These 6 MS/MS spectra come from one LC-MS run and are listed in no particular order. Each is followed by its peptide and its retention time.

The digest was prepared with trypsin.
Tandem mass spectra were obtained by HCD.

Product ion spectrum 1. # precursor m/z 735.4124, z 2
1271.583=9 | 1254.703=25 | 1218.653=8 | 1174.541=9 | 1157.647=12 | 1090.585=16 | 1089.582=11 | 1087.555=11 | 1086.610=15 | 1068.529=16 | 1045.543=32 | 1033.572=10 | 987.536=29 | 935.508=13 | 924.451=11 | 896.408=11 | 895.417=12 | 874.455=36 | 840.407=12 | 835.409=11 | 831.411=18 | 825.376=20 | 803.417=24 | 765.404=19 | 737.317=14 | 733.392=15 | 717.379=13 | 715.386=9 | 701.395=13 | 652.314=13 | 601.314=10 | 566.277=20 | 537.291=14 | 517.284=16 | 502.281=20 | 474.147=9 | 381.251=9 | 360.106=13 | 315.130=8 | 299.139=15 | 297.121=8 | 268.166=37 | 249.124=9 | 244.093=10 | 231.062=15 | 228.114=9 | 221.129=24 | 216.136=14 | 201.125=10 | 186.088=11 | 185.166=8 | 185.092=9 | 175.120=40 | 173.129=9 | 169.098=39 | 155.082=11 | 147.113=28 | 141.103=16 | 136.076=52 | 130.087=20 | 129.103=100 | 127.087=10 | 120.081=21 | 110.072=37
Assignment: SKPAVIAGIDELEK (confidence 0.99)
Labelled peaks:
  129.103 y1-H2O
  130.087 y1-NH3
  147.113 y1
  216.136 b2
  803.417 y7
  874.455 y8
  987.536 y9
  1086.610 y10
  1157.647 y11
  1254.703 y12
RT: 36.8 min

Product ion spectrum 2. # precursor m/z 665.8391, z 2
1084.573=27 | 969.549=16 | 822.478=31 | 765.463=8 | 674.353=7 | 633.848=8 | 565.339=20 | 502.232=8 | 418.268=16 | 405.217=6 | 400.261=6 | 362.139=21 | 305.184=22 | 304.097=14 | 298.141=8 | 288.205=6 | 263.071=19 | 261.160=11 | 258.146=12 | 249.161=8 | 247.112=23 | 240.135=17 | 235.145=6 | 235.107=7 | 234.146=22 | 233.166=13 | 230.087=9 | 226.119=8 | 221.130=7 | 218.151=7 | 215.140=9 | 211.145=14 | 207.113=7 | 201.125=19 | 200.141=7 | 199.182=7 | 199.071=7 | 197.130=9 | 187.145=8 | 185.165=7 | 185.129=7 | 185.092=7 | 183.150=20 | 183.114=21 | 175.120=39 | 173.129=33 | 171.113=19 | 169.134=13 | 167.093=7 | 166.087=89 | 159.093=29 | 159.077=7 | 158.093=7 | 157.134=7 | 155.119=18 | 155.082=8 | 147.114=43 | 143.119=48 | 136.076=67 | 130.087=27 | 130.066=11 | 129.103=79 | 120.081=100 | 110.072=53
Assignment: VM(ox)DFGTVFLASK (confidence 0.99)
Labelled peaks:
  120.081 Imm-F
  129.103 y1-H2O
  130.087 y1-NH3
  147.114 y1
  183.114 b2-CH4SO
  234.146 y2
  240.135 GTV-H2O internal
  247.112 b2
  258.146 GTV internal
  298.141 b3-CH4SO
  305.184 y3
  362.139 b3
  400.261 y4-H2O
  405.217 FGTV internal
  418.268 y4
  502.232 b5-CH4SO
  565.339 y5
  633.848 parent-CH4SO++
  765.463 y7
  822.478 y8
  969.549 y9
  1084.573 y10
RT: 58.9 min

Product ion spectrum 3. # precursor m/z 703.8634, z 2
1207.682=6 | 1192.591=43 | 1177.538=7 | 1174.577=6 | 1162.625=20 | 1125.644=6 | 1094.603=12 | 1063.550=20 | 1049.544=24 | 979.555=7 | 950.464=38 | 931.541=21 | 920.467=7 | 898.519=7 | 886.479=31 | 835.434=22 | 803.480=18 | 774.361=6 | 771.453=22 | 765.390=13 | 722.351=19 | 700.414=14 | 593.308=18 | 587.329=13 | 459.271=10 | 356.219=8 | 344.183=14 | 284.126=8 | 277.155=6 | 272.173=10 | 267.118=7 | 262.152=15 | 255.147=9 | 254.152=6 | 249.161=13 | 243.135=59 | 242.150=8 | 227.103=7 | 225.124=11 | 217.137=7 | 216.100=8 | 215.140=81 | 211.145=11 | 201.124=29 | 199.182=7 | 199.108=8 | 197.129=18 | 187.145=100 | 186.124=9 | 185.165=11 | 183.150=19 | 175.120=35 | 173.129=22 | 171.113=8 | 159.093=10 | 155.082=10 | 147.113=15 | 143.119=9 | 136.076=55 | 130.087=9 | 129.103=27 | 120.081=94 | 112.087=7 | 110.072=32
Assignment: TIEIDLESSFPR (confidence 0.99)
Labelled peaks:
  112.087 Imm-R-NH3
  120.081 Imm-F
  175.120 y1
  187.145 a2
  197.129 b2-H2O
  215.140 b2
  255.147 y2-NH3
  272.173 y2
  344.183 b3
  593.308 y5
  722.351 y6
  835.434 y7
  950.464 y8
  1063.550 y9
  1174.577 y10-H2O
  1192.591 y10
Likely also present: IELYDALQGINR (2+), giving b2 243.135, b3 356.219, y4 459.271, y5 587.329, y6 700.414, y7 771.453, y8 886.479, y9 1049.544, y10 1162.625
RT: 58.6 min

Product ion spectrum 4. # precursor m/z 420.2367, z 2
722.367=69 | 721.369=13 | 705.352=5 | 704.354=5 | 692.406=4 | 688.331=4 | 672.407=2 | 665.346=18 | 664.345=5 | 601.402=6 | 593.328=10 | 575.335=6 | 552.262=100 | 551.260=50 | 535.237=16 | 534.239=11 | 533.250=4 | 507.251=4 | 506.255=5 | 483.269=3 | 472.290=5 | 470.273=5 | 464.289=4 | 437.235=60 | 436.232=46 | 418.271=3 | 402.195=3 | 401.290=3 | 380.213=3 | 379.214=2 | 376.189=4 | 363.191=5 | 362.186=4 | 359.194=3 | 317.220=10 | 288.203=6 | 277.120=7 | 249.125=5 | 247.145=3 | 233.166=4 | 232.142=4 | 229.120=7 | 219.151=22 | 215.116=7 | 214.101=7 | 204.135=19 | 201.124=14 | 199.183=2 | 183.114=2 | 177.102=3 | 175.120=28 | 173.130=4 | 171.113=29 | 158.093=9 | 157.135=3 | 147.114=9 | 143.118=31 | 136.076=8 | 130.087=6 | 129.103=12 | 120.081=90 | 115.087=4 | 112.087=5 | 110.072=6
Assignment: FVEFIGK (confidence 0.99)
Labelled peaks:
  120.081 Imm-F
  129.103 y1-H2O
  130.087 y1-NH3
  147.114 y1
  204.135 y2
  219.151 a2
  247.145 b2
  317.220 y3
  376.189 b3
  464.289 y4
  593.328 y5
  692.406 y6
RT: 37.6 min

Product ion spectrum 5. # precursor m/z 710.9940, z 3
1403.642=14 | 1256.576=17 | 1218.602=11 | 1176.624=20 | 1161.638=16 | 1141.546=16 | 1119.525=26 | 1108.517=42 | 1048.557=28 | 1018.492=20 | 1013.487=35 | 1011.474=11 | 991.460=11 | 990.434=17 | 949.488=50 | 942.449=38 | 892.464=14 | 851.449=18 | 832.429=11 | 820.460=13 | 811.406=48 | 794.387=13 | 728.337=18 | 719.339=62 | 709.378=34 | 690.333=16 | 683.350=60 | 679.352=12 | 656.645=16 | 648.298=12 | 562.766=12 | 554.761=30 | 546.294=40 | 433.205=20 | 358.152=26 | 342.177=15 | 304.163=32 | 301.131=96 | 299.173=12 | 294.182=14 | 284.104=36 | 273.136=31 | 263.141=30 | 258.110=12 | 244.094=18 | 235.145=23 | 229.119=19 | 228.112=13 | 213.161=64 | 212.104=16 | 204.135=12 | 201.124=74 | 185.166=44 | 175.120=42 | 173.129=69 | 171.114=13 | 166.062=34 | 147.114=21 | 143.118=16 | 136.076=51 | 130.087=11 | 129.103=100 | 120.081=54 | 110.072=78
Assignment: YHGLQEFDQAMQHLEER (confidence 0.99)
Labelled peaks:
  110.072 Imm-H
  120.081 Imm-F
  136.076 Imm-Y
  143.118 GL-CO internal
  171.114 GL internal
  175.120 y1
  244.094 DQ internal
  258.110 QE internal
  273.136 a2
  299.173 GLQ internal
  301.131 b2
  304.163 y2
  342.177 y5++
  358.152 b3
  433.205 y3
  546.294 y4
  562.766 y9-NH3++
  656.645 y16+++
  683.350 y5
  728.337 b6
  794.387 y6-NH3
  811.406 y6
  942.449 y7
  990.434 b8
  1013.487 y8
  1141.546 y9
  1256.576 y10
  1403.642 y11
RT: 44.1 min

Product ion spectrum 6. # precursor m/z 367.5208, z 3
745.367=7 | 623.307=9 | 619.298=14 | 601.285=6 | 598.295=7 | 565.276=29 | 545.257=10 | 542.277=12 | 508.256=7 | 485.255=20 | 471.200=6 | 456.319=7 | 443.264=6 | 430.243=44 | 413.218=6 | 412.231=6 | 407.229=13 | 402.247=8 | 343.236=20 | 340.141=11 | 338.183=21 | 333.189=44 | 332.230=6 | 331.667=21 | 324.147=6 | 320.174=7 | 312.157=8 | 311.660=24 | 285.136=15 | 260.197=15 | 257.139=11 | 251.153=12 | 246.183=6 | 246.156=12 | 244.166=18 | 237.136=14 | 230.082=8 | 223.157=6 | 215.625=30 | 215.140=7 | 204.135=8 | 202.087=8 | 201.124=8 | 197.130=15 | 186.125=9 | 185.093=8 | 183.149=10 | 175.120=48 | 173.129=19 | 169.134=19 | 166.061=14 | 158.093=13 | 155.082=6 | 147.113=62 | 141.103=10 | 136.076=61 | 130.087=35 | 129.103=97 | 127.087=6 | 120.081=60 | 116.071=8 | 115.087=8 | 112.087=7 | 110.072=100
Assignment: TVHFGEPSAR (confidence 0.99)
Labelled peaks:
  110.072 Imm-H
  112.087 Imm-R-NH3
  120.081 Imm-F
  158.093 y1-NH3
  173.129 a2
  175.120 y1
  201.124 b2
  215.625 y4++
  246.156 y2
  320.174 b3-H2O
  333.189 y3
  338.183 b3
  412.231 y4-H2O
  413.218 y4-NH3
  430.243 y4
  471.200 HFGE internal
  485.255 b4
  542.277 b5
  598.295 y6-H2O
  745.367 y7-H2O
RT: 15.2 min